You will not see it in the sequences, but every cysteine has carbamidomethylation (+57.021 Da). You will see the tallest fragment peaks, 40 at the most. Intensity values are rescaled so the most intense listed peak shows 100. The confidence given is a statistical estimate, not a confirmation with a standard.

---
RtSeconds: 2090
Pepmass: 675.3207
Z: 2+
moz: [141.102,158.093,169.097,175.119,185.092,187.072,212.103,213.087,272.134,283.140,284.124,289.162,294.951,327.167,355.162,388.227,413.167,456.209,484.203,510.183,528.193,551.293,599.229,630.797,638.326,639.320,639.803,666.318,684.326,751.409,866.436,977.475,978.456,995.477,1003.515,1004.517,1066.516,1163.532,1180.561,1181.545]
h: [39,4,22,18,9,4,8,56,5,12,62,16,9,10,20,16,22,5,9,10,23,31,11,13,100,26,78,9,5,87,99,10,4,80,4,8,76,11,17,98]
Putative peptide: APN(deam)AEDLSYVNR
Certainty: 0.99
Modified residues: deamidation on N3 | Theoretical neutral mass: 1348.6259 Da | Precursor error: +0.7 ppm | Intensity explained: 91% | From protein: Putative nuclease HARBI1 (HARBI1, Q96MB7) | Position in protein: 157-168 | Observed mass: 1348.627 Da | Residues whose order the peaks leave open: none
Annotation: 638.326 -> y5, 866.436 -> y7, 1181.545 -> y10, 751.409 -> y6, 995.477 -> y8, 639.803 -> y11 2+, 1066.516 -> y9, 284.124 -> b3, 213.087 -> internal-PN(deam), 141.102 -> a2, 551.293 -> y4, 528.193 -> internal-PN(deam)AED, 169.097 -> b2, 413.167 -> internal-PN(deam)AE, 355.162 -> b4, 175.119 -> y1, 289.162 -> y2, 388.227 -> y3, 630.797 -> y11-H2O 2+, 599.229 -> b6, 1163.532 -> y10-H2O, 327.167 -> a4, 977.475 -> y8-H2O, 484.203 -> b5, 185.092 -> internal-PN(deam)-CO, 666.318 -> p-H2O 2+, 456.209 -> a5, 272.134 -> y2-NH3, 978.456 -> y8-NH3, 187.072 -> internal-N(deam)A, 158.093 -> y1-NH3

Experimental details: The biological material was derived from Homo sapiens. The protease used was trypsin. Note that fragmentation was by HCD.